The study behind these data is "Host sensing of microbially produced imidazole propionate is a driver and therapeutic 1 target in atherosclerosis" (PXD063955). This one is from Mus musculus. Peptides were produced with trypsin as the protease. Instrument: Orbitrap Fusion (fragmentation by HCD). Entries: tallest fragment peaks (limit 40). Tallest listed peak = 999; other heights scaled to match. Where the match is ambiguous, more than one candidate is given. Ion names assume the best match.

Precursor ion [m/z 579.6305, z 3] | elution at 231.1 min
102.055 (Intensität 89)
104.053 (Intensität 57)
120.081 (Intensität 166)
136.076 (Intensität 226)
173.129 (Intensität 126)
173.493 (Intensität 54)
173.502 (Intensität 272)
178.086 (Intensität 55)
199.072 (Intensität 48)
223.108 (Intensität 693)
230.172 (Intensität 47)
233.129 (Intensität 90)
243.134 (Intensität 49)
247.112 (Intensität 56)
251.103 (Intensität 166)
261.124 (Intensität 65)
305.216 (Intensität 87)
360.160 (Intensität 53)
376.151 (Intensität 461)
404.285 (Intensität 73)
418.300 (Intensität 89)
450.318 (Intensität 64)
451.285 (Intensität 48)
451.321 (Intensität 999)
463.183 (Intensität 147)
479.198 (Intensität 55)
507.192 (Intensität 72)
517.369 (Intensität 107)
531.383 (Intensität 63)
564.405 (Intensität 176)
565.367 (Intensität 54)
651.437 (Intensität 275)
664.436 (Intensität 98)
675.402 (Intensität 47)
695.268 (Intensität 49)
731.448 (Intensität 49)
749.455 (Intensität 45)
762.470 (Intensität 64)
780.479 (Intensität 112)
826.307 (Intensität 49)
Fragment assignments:
102.06,immonium E
104.05,immonium M
136.08,immonium Y
223.11,a2
233.13,internal-PY-CO
243.13,internal-LE
251.10,b2
261.12,internal-PY
305.22,intact tag
360.16,internal-DML
376.15,internal-PYD
451.32,y1
463.18,internal-SPYD
507.19,internal-PYDM
564.41,y2
651.44,y3
695.27,b6-H2O
762.47,y4-H2O
780.48,y4
826.31,b7-H2O
Peptide call: SYSPYDMLESIK(tmtpro) (confidence 0.90)
Modifications: a TMTpro tag on K12
Formula: C72[13C]7H122N14[15N]2O25S
Calculated mass: 1735.8663 Da
Bonds covered: 5 of 11
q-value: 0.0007
Species: Mus musculus
Observed mass: 1735.870 Da